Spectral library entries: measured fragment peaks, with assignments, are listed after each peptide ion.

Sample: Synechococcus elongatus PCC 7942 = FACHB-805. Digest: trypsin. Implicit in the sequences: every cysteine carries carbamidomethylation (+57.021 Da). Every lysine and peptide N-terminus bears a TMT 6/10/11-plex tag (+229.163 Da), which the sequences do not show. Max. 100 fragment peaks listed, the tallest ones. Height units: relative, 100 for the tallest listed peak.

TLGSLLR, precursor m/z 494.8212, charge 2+
110.072 / 14%
112.087 / 10% "Imm-R-NH3"
113.116 / 4%
115.087 / 7%
116.071 / 8%
120.081 / 5%
134.076 / 3%
136.076 / 4%
145.952 / 2%
156.113 / 8%
158.092 / 24% "y_1-NH3"
159.092 / 3%
173.129 / 3%
173.149 / 8%
175.119 / 100% "y_1"
175.156 / 3%
176.160 / 9%
177.099 / 6%
186.153 / 7%
188.160 / 11%
199.181 / 4%
201.124 / 3%
212.225 / 23%
212.234 / 20%
215.102 / 4%
227.176 / 4%
228.147 / 4%
229.167 / 7%
230.170 / 76% "tag ion"
240.134 / 4% "internal-LGS-H2O"
245.181 / 6%
246.165 / 4%
247.197 / 5%
248.181 / 48%
256.149 / 3%
258.145 / 5% "internal-LGS"
258.179 / 3%
271.176 / 14% "y_2-NH3"
272.208 / 3%
287.192 / 5%
288.203 / 10% "y_2"
303.223 / 7% "a_1"
307.181 / 3%
328.081 / 3%
330.234 / 3%
331.218 / 16% "b_1"
331.744 / 3%
343.234 / 4%
343.255 / 3%
353.218 / 2%
358.229 / 16%
367.145 / 4%
369.258 / 3%
371.228 / 5% "internal-LGSL"
375.284 / 3%
376.212 / 2%
376.275 / 6%
376.305 / 6%
377.219 / 3%
384.260 / 2% "y_3-NH3"
388.258 / 2%
388.305 / 5%
395.249 / 8%
401.286 / 3% "y_3"
405.209 / 3%
407.781 / 3%
414.290 / 2%
443.319 / 11%
444.302 / 9% "b_2"
471.313 / 21%
472.808 / 3%
485.816 / 8% "prec-H2O^2+"
501.321 / 11% "b_3"
515.302 / 3%
528.314 / 4% "y_5-NH3"
530.349 / 6%
545.342 / 13% "y_5"
560.361 / 15% "a_4"
570.344 / 12% "b_4-H2O"
584.398 / 4%
588.355 / 64% "b_4"
655.434 / 4%
658.424 / 15% "y_6"
673.444 / 18% "a_5"
674.338 / 3%
683.430 / 8% "b_5-H2O"
700.427 / 4%
701.439 / 37% "b_5"
758.403 / 3%
759.470 / 11%
771.388 / 9%
787.485 / 3%
790.485 / 2%
794.014 / 2%
813.483 / 6%
814.525 / 6% "b_6"
830.509 / 52%
833.518 / 13%
834.516 / 40%
890.351 / 2%
Confidence: 98%

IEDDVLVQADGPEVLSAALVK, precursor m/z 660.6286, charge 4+
110.072 / 23%
112.087 / 6%
115.087 / 8%
119.994 / 19%
120.081 / 59%
136.076 / 18%
155.082 / 9%
157.134 / 8%
158.093 / 11%
159.077 / 8%
169.134 / 9%
172.108 / 5%
173.093 / 9%
173.150 / 6%
175.119 / 44%
183.113 / 6%
183.149 / 7%
184.116 / 29%
185.129 / 6%
193.120 / 77%
197.128 / 7%
199.108 / 5%
200.103 / 7%
201.123 / 5%
206.127 / 74%
211.144 / 5%
213.160 / 5%
215.114 / 7%
227.103 / 23%
228.134 / 7%
230.170 / 76% "tag ion"
234.150 / 11%
235.158 / 23%
244.129 / 5%
248.181 / 21%
257.161 / 5%
266.195 / 33%
270.108 / 5% "internal-DGP"
274.188 / 8%
282.145 / 5%
284.124 / 9% "internal-GPE"
288.119 / 5%
297.164 / 5%
315.259 / 5% "a_1"
326.171 / 9% "internal-PEV"
343.254 / 14% "b_1"
362.182 / 12%
376.276 / 100% "y_1"
381.216 / 8%
387.187 / 5%
399.151 / 6% "internal-DGPE"
407.236 / 7%
408.234 / 13%
409.211 / 5%
423.733 / 8%
426.213 / 6%
442.323 / 8%
445.317 / 7%
447.313 / 11%
463.308 / 13%
464.311 / 15%
472.297 / 5% "b_2"
475.344 / 74% "y_2"
502.218 / 24%
518.351 / 10%
527.397 / 7%
529.319 / 9%
534.336 / 15%
535.334 / 80%
536.306 / 6%
560.346 / 5%
574.346 / 9%
580.330 / 7%
587.323 / 9% "b_3"
588.429 / 37% "y_3"
600.346 / 13%
629.363 / 8%
649.384 / 9%
674.198 / 5%
686.409 / 5%
702.351 / 76% "b_4"
730.500 / 10% "y_5"
733.376 / 31%
746.402 / 5%
763.456 / 9%
773.427 / 8% "a_5"
800.419 / 6%
801.419 / 82% "b_5"
817.535 / 22% "y_6"
838.953 / 5%
846.459 / 30%
886.504 / 5% "a_6"
913.497 / 11%
914.503 / 80% "b_6"
930.619 / 13% "y_7"
945.528 / 17%
1010.619 / 8%
1013.572 / 24% "b_7"
1141.631 / 7% "b_8"
1327.696 / 5% "b_10"
Confidence: 99%